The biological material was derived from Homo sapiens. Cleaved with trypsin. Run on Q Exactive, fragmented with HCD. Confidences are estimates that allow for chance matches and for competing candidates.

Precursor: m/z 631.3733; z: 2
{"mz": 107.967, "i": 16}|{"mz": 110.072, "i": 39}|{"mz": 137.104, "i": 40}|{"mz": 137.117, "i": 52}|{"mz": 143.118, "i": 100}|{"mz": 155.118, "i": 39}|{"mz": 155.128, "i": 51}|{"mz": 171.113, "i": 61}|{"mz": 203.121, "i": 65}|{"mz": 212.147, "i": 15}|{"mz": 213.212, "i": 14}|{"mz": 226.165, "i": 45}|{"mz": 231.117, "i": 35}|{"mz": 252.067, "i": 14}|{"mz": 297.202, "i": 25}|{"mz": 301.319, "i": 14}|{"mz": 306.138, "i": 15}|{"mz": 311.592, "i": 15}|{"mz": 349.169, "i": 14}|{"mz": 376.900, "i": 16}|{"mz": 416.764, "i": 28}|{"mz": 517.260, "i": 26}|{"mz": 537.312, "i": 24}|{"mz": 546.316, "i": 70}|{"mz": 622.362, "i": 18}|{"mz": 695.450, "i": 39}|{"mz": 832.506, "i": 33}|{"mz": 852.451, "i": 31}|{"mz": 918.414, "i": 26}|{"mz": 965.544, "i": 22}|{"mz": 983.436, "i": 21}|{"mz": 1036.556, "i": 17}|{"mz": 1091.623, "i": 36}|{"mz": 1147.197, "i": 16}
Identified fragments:
155.128 → y1
226.165 → y2
297.202 → y3
695.450 → y7
832.506 → y8
416.764 → y8^2+
1091.623 → y11
546.316 → y11^2+
171.113 → b2
852.451 → b9
965.544 → b10
137.117 → y1-18
537.312 → y11-18^2+
143.118 → a2
622.362 → prec-18^2+
110.072 → immonium H
Putative peptide: AVTGTHTLALAAK[Label:13C(6)15N(2)]
Est. probability: 99%
Modifications: a heavy SILAC label on K13; Chemical formula: C49[13C]6H96N14[15N]2O17; Theoretical neutral mass: 1260.7281 Da; Backbone bonds with an ion: 7 of 12; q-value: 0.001; Species: Homo sapiens; Neutral mass: 1260.732 Da; Residues whose order the peaks leave open: A1-V2, T3-T5, T7-A9